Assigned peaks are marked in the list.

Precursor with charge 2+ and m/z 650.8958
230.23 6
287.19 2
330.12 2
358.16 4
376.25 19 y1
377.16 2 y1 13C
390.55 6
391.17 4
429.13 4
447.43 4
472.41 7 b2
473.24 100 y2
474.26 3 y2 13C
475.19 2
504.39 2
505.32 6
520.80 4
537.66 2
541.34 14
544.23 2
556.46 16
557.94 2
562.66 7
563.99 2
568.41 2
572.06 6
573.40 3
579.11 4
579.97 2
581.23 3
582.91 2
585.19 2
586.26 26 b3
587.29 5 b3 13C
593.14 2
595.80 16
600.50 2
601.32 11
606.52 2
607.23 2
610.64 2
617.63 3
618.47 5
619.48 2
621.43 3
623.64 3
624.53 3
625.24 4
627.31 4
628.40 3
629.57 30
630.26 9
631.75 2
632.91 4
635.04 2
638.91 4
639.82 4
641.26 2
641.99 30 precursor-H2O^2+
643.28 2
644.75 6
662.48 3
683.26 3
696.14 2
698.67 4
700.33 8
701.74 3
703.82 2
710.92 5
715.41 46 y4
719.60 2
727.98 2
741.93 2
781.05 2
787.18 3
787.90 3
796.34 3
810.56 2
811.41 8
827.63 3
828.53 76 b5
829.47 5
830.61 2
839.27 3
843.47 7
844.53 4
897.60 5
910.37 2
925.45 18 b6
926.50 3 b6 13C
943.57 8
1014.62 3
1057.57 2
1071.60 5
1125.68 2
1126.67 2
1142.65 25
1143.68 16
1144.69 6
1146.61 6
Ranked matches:
  [TMT6plex]-LENELPK[TMT6plex], probability 0.30
  [TMT6plex]-EDLAGIPK[TMT6plex], probability 0.20
  [TMT6plex]-DQIEPLK[TMT6plex], probability 0.20
  something else, probability 0.30
Another sequence also explains some of the peaks.

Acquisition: The biological material was derived from Rattus norvegicus. Conditions of this sample: strain: Han Wistar (RjHan:WI); time: 12 weeks on diet; diet: CDAA and CSAA animals mixed in one TMT plex. Digested with trypsin. Instrument: Orbitrap Fusion Lumos, CID. Fragment masses are of low resolution, good to about 0.5 m/z.